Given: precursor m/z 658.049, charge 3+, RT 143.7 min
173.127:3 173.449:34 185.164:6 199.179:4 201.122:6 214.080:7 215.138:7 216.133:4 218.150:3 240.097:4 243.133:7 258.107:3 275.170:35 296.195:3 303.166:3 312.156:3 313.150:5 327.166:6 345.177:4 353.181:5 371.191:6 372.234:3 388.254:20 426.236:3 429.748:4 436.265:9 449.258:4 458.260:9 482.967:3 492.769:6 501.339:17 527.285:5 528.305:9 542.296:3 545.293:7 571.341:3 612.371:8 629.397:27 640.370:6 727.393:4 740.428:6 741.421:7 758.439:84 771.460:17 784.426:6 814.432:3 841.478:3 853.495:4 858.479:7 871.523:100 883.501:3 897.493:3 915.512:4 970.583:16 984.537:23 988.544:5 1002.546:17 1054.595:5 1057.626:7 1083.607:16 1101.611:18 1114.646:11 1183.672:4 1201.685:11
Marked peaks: 218.150 is y2; 275.170 is y3; 388.254 is y4; 501.339 is y5; 629.397 is y6; 758.439 is y7; 871.523 is y8; 436.265 is y8++; 970.583 is y9; 1057.626 is y10; 1114.646 is y11; 1201.685 is y12; 216.133 is b2; 345.177 is b3; 458.260 is b4; 545.293 is b5; 771.460 is b7; 429.748 is b8++; 915.512 is b9; 1002.546 is b10; 1101.611 is b11; 201.122 is y2-NH3; 612.371 is y6-NH3; 740.428 is y7-H2O; 1183.672 is y12-H2O; 327.166 is b3-H2O; 527.285 is b5-H2O; 640.370 is b6-H2O; 449.258 is b9-H2O++; 984.537 is b10-H2O; 492.769 is b10-H2O++; 1083.607 is b11-H2O; 727.393 is b14-H2O++; 784.426 is b15-NH3++; 215.138 is internal EL-CO; 240.097 is internal EQ-H2O; 243.133 is internal EL; 258.107 is internal EQ; 353.181 is internal IEQ-H2O; 371.191 is internal IEQ
Best candidate: SKELSLLSGSVIEQLLGAK (prob. 0.99)
Modifications: none
Protein match: Putative flagellar protein FliS (CLOSTASPAR_06221, C0DAB8)
Protein's organism: [Clostridium] asparagiforme
Neutral mass: 1971.125 Da
Order not shown by the fragments: S1-K2, A18-K19

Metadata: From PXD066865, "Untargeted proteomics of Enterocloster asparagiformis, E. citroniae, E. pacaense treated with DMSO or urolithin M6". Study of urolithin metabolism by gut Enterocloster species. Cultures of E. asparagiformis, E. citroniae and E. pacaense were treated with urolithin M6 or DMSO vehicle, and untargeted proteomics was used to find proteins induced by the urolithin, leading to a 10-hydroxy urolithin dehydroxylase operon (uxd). Experimental condition: material: cell lysate; treatment: vehicle (DMSO); time: 4 h. The peptides come from proteins digested with trypsin. Which instrument? Orbitrap Fusion.